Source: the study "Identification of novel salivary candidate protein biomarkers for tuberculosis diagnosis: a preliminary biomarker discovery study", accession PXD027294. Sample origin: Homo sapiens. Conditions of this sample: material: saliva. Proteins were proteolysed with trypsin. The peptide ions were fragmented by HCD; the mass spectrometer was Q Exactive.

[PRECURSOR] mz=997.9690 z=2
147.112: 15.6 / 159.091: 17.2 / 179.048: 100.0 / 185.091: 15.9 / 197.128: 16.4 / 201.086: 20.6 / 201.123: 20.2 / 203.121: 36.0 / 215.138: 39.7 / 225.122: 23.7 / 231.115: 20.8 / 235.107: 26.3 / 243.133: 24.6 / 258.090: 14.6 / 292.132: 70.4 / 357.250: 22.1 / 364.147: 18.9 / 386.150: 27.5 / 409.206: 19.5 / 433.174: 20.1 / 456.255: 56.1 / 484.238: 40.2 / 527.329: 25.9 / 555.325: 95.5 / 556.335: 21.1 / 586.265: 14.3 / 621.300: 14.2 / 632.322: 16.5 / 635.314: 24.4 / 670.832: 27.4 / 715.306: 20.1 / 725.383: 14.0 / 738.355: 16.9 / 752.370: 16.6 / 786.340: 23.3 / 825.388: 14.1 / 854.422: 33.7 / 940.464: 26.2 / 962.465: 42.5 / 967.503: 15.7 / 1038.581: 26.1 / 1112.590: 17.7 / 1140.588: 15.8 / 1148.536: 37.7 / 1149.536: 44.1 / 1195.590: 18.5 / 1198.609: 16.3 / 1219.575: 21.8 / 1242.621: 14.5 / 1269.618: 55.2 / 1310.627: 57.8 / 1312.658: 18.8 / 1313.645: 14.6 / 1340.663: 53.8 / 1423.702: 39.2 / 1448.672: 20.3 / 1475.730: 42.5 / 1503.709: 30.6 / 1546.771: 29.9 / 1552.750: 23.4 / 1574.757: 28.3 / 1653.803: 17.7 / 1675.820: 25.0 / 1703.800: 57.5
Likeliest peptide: GRLEVPC[+57.0215]QSLEAYAELC[+57.0215] (prob. 99%)
Mods: carbamidomethylation on C7 and carbamidomethylation on C17
Formula: C84H135N23O29S2
Monoisotopic mass: 1993.9237 Da
Error: -0.2 ppm
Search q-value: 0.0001
Protein match: Mucin-5B (MUC5B, Q9HC84)
Taxon: Homo sapiens
Observed mass: 1993.923 Da
Order taken from the database: G1-E4, P6-Q8, S9-L10
What each peak is:
147.112: 15.6 = ? / 159.091: 17.2 = ? / 179.048: 100.0 = y1 / 185.091: 15.9 = ? / 197.128: 16.4 = ? / 201.086: 20.6 = ? / 201.123: 20.2 = ? / 203.121: 36.0 = ? / 215.138: 39.7 = ? / 225.122: 23.7 = ? / 231.115: 20.8 = ? / 235.107: 26.3 = ? / 243.133: 24.6 = ? / 258.090: 14.6 = ? / 292.132: 70.4 = y2 / 357.250: 22.1 = ? / 364.147: 18.9 = int. EAY / 386.150: 27.5 = int. PC[+57.0215]Q / 409.206: 19.5 = ? / 433.174: 20.1 = ? / 456.255: 56.1 = b4 / 484.238: 40.2 = ? / 527.329: 25.9 = a5 / 555.325: 95.5 = b5 / 556.335: 21.1 = ? / 586.265: 14.3 = int. PC[+57.0215]QSL / 621.300: 14.2 = ? / 632.322: 16.5 = ? / 635.314: 24.4 = b11^2 / 670.832: 27.4 = b12^2 / 715.306: 20.1 = int. PC[+57.0215]QSLE / 725.383: 14.0 = ? / 738.355: 16.9 = ? / 752.370: 16.6 = b13^2 / 786.340: 23.3 = ? / 825.388: 14.1 = ? / 854.422: 33.7 = ? / 940.464: 26.2 = b8 / 962.465: 42.5 = ? / 967.503: 15.7 = ? / 1038.581: 26.1 = ? / 1112.590: 17.7 = a10 / 1140.588: 15.8 = b10 / 1148.536: 37.7 = ? / 1149.536: 44.1 = ? / 1195.590: 18.5 = ? / 1198.609: 16.3 = ? / 1219.575: 21.8 = ? / 1242.621: 14.5 = ? / 1269.618: 55.2 = b11 / 1310.627: 57.8 = ? / 1312.658: 18.8 = a12 / 1313.645: 14.6 = ? / 1340.663: 53.8 = b12 / 1423.702: 39.2 = ? / 1448.672: 20.3 = ? / 1475.730: 42.5 = a13 / 1503.709: 30.6 = b13 / 1546.771: 29.9 = a14 / 1552.750: 23.4 = ? / 1574.757: 28.3 = b14 / 1653.803: 17.7 = ? / 1675.820: 25.0 = ? / 1703.800: 57.5 = b15